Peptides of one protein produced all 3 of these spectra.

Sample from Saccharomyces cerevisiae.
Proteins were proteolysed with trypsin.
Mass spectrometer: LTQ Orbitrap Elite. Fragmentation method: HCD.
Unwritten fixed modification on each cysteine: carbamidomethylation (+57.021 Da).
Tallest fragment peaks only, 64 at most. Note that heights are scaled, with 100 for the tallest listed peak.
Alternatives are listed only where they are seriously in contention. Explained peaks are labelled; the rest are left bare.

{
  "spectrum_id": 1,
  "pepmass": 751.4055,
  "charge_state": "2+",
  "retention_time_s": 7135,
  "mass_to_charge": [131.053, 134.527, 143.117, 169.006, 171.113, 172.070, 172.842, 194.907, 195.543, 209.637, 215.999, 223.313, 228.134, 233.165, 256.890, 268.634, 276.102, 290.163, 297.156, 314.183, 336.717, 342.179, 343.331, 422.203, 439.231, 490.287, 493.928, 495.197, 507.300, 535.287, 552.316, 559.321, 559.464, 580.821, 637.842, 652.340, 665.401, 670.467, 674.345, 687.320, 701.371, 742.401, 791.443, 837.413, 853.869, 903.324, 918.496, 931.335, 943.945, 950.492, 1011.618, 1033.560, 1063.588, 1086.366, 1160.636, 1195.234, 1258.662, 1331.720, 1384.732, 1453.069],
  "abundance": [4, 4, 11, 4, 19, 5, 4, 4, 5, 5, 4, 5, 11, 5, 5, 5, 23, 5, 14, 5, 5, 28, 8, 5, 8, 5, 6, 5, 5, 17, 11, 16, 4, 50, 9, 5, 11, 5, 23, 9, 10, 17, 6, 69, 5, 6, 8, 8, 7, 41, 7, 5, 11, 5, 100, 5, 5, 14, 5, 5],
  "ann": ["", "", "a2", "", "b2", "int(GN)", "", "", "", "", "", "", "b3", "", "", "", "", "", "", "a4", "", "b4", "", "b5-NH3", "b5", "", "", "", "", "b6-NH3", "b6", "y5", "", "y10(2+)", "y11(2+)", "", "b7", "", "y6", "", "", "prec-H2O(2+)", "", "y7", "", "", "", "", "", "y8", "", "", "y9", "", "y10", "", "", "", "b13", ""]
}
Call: GLGNPLLYDGVERV
Est. probability: 99%

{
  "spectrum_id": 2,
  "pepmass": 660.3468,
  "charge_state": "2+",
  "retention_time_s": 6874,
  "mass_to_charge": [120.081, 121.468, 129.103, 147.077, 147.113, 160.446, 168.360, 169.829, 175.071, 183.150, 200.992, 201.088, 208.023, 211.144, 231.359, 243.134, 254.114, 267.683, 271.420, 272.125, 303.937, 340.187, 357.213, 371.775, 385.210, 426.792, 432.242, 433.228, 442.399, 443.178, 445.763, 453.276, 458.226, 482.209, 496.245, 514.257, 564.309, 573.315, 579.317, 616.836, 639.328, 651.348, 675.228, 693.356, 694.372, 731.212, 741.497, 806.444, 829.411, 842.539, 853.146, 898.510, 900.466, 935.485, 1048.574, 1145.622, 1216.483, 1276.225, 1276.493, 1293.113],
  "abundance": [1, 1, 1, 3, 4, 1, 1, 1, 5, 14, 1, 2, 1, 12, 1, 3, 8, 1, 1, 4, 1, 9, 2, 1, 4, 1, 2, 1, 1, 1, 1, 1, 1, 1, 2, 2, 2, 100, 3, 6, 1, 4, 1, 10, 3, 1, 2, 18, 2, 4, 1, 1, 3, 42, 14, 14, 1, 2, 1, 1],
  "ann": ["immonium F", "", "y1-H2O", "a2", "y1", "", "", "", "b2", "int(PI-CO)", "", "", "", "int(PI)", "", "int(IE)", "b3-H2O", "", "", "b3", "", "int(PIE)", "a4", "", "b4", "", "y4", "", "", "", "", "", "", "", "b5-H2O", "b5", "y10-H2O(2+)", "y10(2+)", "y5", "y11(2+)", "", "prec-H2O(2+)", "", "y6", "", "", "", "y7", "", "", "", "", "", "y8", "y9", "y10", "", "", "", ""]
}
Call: SSPIELNFDAVK
Est. probability: 99%

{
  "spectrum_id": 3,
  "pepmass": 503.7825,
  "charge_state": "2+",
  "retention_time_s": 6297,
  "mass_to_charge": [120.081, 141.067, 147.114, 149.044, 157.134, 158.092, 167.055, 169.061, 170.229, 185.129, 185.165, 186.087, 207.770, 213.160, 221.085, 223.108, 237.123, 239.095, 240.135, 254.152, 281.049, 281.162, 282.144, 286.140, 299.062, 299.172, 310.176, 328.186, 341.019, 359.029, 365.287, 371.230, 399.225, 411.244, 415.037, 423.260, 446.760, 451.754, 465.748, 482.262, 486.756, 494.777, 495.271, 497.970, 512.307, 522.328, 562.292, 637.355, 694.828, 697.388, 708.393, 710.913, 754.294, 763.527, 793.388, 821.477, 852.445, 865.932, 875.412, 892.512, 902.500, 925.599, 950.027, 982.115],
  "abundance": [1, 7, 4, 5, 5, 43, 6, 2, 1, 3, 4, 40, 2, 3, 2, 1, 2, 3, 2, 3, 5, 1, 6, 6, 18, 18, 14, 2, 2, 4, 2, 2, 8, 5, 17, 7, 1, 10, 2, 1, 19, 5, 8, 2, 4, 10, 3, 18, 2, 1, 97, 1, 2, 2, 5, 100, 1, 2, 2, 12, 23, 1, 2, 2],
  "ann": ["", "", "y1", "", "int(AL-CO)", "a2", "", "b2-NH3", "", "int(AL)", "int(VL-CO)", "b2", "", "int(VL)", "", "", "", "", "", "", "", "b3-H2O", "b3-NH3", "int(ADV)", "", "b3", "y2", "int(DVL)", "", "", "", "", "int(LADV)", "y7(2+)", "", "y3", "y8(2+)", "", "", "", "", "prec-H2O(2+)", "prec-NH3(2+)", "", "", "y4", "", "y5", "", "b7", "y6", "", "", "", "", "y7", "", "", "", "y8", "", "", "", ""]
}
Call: NALADVLYK
Est. probability: 99%

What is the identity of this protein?
Cytochrome b-c1 complex subunit 2, mitochondrial (QCR2, P07257).

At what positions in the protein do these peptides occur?
NALADVLYK (103-111), GLGNPLLYDGVERV (154-167), SSPIELNFDAVK (333-344).

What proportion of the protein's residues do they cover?
A total of 35 of 368 residues (10%).